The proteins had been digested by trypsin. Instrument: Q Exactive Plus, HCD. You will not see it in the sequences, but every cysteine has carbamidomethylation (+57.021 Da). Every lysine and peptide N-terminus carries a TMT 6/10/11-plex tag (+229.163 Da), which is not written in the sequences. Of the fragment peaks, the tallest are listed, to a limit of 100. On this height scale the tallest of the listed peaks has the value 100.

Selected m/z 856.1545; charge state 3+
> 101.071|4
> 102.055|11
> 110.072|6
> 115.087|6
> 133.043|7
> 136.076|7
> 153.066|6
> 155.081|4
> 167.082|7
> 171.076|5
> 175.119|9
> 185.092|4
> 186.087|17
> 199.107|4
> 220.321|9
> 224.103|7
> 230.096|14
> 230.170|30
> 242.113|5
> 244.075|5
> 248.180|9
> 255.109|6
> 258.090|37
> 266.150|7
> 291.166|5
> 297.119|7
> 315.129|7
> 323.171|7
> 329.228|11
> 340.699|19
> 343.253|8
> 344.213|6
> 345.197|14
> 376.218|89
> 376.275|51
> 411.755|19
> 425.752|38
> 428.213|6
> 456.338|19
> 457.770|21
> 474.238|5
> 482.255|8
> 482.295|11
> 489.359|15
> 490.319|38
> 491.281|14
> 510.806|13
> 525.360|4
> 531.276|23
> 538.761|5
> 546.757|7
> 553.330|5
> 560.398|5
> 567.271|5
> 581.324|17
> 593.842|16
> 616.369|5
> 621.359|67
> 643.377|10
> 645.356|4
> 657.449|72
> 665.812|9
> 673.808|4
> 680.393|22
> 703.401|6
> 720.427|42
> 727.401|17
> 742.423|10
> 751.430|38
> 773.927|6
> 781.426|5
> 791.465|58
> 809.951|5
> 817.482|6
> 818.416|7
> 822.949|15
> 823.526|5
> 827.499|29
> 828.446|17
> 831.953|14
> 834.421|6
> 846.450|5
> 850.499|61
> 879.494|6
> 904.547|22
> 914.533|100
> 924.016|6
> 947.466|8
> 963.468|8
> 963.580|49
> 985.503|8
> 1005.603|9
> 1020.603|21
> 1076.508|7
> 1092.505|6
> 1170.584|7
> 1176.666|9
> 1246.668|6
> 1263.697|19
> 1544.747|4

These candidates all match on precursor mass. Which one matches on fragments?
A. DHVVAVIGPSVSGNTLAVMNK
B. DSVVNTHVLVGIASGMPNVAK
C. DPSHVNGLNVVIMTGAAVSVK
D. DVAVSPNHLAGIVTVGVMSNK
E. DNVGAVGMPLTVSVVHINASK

Option: A; peptide: DHVVAVIGPSVSGNTLAVMNK. Matching b and y ions: 27 for A, 2 for B, 2 for C, 3 for D and 2 for E.

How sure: confident, 99%
Fragment ions:
* 110.072 = immonium H
* 155.081 = internal-GP
* 167.082 = internal-PS-H2O
* 185.092 = internal-PS
* 224.103 = internal-GPS-H2O
* 230.170 = intact tag
* 242.113 = internal-GPS
* 291.166 = b(3)²⁺
* 340.699 = b(4)²⁺
* 345.197 = b(1)
* 376.218 = b(5)²⁺
* 376.275 = y(1)
* 425.752 = b(6)²⁺
* 428.213 = internal-PSVSG
* 482.255 = b(2)
* 482.295 = b(7)²⁺
* 490.319 = y(2)
* 510.806 = b(8)²⁺
* 553.330 = a(3)
* 581.324 = b(3)
* 593.842 = b(10)-H2O²⁺
* 621.359 = y(3)
* 643.377 = b(11)-H2O²⁺
* 680.393 = b(4)
* 703.401 = y(4)-NH3
* 720.427 = y(4)
* 751.430 = b(5)
* 773.927 = y(13)²⁺
* 781.426 = b(14)²⁺
* 791.465 = y(5)
* 822.949 = b(15)-H2O²⁺
* 831.953 = b(15)²⁺
* 850.499 = b(6)
* 879.494 = b(16)-H2O²⁺
* 904.547 = y(6)
* 924.016 = b(17)²⁺
* 963.580 = b(7)
* 1005.603 = y(7)
* 1020.603 = b(8)
* 1176.666 = y(9)
* 1246.668 = y(10)-NH3
* 1263.697 = y(10)